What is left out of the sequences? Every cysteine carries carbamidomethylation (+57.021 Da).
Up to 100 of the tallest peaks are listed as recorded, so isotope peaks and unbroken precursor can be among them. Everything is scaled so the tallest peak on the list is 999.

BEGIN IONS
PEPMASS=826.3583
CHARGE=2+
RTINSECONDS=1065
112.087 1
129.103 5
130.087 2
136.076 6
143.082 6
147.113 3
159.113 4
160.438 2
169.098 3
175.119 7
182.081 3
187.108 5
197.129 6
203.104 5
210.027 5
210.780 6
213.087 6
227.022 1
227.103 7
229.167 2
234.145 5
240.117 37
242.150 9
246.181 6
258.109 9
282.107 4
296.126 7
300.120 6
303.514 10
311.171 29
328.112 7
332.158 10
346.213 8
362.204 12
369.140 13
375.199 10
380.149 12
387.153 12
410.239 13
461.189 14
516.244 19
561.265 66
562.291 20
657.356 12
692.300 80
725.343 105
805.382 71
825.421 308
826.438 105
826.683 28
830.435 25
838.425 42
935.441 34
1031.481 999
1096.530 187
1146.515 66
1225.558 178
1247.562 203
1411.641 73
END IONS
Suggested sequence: SSTETDPELMGEAER
Probability: 0.99
Modified residues: none | Precursor mass error: -1.4 ppm | Matched intensity: 53% | Backbone bonds with an ion: 8 of 14 | Source protein: Uncharacterized protein (CHLRE_07g315150v5, A8I686) | Organism: Chlamydomonas reinhardtii
Fragment assignments: imm. R-NH3 at 112.087; y1 at 175.119; internal DP at 213.087; internal PE at 227.103; b3-H2O at 258.109; y3 at 375.199; b4-H2O at 387.153; y9^2 at 516.244; y5 at 561.265; y6 at 692.300; y7 at 805.382; y9 at 1031.481; y10 at 1146.515; y11 at 1247.562

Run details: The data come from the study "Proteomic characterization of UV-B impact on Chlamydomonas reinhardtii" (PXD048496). The sample analysed here came from Chlamydomonas reinhardtii. Sample details: material: cells, membrane-enriched pellet; treatment: UV-B; time: 16 h; medium: High Salt Medium. The proteins were cleaved with trypsin. Instrument of acquisition: Q Exactive HF.